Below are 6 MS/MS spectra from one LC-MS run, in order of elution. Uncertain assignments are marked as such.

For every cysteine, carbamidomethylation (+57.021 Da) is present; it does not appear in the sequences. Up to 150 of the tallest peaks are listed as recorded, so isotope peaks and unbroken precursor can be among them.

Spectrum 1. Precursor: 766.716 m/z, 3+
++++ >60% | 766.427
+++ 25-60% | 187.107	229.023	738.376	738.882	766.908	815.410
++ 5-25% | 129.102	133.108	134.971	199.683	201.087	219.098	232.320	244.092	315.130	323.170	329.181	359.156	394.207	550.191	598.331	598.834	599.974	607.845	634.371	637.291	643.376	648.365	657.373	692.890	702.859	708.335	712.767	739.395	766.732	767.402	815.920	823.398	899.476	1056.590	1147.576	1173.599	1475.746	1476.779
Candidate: KAEPPKAPEQEQAAPGPAAGGEAP
Estimated probability: 90%
Theoretical neutral mass: 2297.1288 Da
Protein match: Brain acid soluble protein 1 (BASP1, P80723)
Precursor neutral mass: 2297.126 Da
Fragment annotation: y2 (187.107); GGE internal (244.092); AGGE internal (315.130); APGP internal (323.170); b3 (329.181); PGPAA internal (394.207); b13(2+) (702.859); y9-18 (708.335); b14(2+) (738.376); b14(2+) M+1 (738.882); b16(2+) (815.410); y10 (823.398); b14 (1475.746)

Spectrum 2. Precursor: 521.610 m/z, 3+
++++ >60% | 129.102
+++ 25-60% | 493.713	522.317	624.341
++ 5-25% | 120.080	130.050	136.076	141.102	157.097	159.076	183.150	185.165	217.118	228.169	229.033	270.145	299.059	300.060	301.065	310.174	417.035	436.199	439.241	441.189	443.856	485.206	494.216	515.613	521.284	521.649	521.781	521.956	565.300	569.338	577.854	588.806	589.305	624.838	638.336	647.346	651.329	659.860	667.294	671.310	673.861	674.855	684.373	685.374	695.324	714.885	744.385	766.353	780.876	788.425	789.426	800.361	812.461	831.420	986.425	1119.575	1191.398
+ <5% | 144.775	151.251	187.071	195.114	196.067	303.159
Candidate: KVGGNLDSKGYGVATP
Estimated probability: 90%
Theoretical neutral mass: 1561.8100 Da
Precursor neutral mass: 1561.808 Da
Fragment annotation: imm. Y (136.076); y2 (217.118); b2 (228.169); y3-18 (270.145); p-18(3+) (515.613); b6 (569.338); b12(2+) (588.806); y6-18 (589.305); b13(2+) (638.336); b14(2+) (673.861); b7 (684.373); b7 M+1 (685.374); b11 (1119.575)

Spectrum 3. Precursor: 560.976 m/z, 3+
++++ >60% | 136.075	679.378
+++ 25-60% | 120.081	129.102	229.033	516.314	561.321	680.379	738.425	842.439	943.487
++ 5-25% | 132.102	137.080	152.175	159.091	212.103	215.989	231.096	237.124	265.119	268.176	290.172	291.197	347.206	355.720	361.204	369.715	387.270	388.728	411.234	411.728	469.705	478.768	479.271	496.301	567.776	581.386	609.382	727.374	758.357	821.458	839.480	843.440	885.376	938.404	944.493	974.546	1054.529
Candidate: KRPNLETYYERVL
Estimated probability: 90%
Theoretical neutral mass: 1679.8995 Da
Protein match: Ganglioside-induced differentiation-associated protein 1 (GDAP1, Q8TB36)
Precursor neutral mass: 1679.906 Da
Fragment annotation: y1 (132.102); imm. Y (136.075); imm. Y M+1 (137.080); PN internal (212.103); ET internal (231.096); TY-28 internal (237.124); TY internal (265.119); b2-17 (268.176); b6-17(2+) (361.204); b6(2+) (369.715); y3 (387.270); b7-18(2+) (411.234); b7-17(2+) (411.728); b4-17 (479.271); b4 (496.301); y4 (516.314); a5 (581.386); b5 (609.382); y5 (679.378); y5 M+1 (680.379); b6 (738.425); b7-18 (821.458); b7 (839.480); y6 (842.439); y6 M+1 (843.440); y7 (943.487); y7 M+1 (944.493); y8-18 (1054.529)

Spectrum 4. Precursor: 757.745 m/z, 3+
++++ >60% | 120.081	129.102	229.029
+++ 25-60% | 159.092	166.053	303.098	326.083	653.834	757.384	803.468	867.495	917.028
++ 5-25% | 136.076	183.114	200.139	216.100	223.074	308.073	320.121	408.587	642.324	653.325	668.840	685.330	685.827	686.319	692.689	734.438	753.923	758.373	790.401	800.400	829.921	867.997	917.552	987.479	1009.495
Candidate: KIEVRIPTPLNTSGVQVICM(ox)
Estimated probability: 90%
Theoretical neutral mass: 2270.2127 Da
Protein match: AP-2 complex subunit mu (AP2M1, Q96CW1)
Precursor neutral mass: 2270.213 Da
Fragment annotation: y1 (166.053); y2-18 (308.073); y2 (326.083); b15(2+) (803.468); b16(2+) (867.495); b16(2+) M+1 (867.997); b17(2+) (917.028)

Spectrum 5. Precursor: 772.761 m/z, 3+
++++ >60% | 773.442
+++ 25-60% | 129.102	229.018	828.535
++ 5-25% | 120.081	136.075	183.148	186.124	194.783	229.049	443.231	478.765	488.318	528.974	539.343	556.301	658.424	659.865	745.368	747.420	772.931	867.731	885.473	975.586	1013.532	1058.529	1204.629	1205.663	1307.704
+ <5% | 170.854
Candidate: KGLTAVSNNAGVDNFGLGLLLRS
Estimated probability: 90%
Theoretical neutral mass: 2315.2597 Da
Protein match: Succinyl-CoA:3-ketoacid coenzyme A transferase 1, mitochondrial (OXCT1, P55809)
Precursor neutral mass: 2315.261 Da
Fragment annotation: imm. F (120.081); b2 (186.124); b10(2+) (478.765); y4 (488.318); y6 (658.424); y8 (828.535); b9 (885.473); y9 (975.586); b11 (1013.532)

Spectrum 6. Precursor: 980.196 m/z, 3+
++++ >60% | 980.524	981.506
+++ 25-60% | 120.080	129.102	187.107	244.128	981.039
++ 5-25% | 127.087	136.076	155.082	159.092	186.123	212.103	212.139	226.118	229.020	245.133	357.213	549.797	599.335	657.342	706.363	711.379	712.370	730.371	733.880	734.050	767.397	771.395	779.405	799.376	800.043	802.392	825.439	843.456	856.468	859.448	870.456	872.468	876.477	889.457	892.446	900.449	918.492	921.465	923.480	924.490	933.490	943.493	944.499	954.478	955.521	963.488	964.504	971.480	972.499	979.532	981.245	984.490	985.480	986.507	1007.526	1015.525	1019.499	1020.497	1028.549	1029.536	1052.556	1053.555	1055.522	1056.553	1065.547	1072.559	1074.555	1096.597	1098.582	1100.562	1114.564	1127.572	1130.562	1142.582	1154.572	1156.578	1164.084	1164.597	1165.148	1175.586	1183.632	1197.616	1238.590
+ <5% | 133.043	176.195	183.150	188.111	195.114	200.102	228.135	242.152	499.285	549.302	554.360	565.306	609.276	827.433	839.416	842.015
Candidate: KEGKAAEAVAAAVGTGATTAAVMAAAGIAAIGPA
Estimated probability: 60%
Precursor neutral mass: 2937.566 Da
Fragment annotation: y2 (187.107); y2 M+1 (188.111); y3-18 (226.118); y3 (244.128); y3 M+1 (245.133); y4 (357.213); y6 (499.285); b12(2+) (549.302); b8-18 (767.397); b10 (955.521); b27(2+) (1164.084); y14 (1183.632)

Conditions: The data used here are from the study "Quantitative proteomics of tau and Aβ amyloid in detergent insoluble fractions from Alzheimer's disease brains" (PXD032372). The sample originates from Homo sapiens. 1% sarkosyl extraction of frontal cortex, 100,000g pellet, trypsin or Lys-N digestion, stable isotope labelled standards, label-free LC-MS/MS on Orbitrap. Sample conditions: material: frontal cortex; clinical group: Alzheimer's disease. Digestion was done with Lys-N. Acquisition details: instrument Orbitrap Eclipse, fragmentation HCD.